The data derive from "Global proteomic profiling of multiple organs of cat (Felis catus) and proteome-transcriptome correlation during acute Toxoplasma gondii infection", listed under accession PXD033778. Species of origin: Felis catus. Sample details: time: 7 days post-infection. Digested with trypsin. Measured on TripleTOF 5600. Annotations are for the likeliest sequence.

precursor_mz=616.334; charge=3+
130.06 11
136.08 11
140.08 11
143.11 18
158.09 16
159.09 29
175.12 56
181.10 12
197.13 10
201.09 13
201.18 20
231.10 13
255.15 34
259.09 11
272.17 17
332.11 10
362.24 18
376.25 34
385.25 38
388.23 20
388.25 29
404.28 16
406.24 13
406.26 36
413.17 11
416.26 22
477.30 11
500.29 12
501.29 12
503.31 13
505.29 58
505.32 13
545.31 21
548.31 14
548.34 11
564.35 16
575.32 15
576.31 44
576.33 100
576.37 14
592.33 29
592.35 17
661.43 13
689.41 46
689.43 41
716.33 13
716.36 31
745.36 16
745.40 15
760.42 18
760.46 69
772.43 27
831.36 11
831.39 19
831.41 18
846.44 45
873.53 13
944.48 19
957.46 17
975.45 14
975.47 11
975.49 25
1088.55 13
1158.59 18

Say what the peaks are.
175.12: y(1)
272.17: y(2)
385.25: y(3)
500.29: y(4)
716.36: y(6)
831.39: y(7)
944.48: y(8)
1158.59: y(10)
406.26: b(1)
592.33: b(2)
158.09: y(1)-NH3
255.15: y(2)-NH3
772.43: b(4)-H2O
564.35: a(2)
332.11: int DTD
159.09: W immonium

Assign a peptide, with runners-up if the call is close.
[iTRAQ8plex]-TWPTIIDTDDLPR [very high]

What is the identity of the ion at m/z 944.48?
m/z 944.48 is identified as y(8), representing the last 8 residues (IDTDDLPR), charge 1+.